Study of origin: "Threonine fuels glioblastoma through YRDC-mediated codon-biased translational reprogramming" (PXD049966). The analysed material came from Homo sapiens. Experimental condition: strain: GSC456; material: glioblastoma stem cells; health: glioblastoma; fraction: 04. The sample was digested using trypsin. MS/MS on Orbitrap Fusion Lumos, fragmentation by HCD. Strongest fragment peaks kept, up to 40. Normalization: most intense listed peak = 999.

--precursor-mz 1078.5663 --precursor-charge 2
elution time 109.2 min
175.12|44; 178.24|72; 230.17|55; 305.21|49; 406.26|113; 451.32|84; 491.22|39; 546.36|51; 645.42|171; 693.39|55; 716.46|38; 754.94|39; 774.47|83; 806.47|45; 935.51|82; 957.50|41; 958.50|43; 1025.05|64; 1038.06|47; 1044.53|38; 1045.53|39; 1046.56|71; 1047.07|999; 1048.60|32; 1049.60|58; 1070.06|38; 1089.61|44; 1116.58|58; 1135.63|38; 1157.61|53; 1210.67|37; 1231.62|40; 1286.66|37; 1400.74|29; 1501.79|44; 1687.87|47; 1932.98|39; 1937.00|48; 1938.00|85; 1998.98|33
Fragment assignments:
ion	m/z
y1 +R	175.12
b1 +[TMTpro]-T	406.26
b3 +WT	693.39
b4 +L	806.47
b5 +E	935.51
b6 +L	1048.60
b7 +S	1135.63
y9-CH4SO	957.50
y10-CH4SO	1044.53
y11-CH4SO	1157.61
y12-CH4SO	1286.66
precursor-CH4SO^2	1046.56
precursor-NH3^2	1070.06
tag ion	305.21
y9-CH4SO iso1	958.50
y10-CH4SO iso1	1045.53
Proposed peptide: [TMTpro]-TWTLELSPELASM[Oxidation]TTR - good
Modified residues: a TMTpro tag on the N-terminus and oxidation on M13
Elemental formula: C88[13C]7H155N21[15N]2O31S
Share of listed intensity explained: 26%
Bond coverage: 7 of 15
Organism: Homo sapiens
Order not shown by the fragments: W2-T3, P8-T15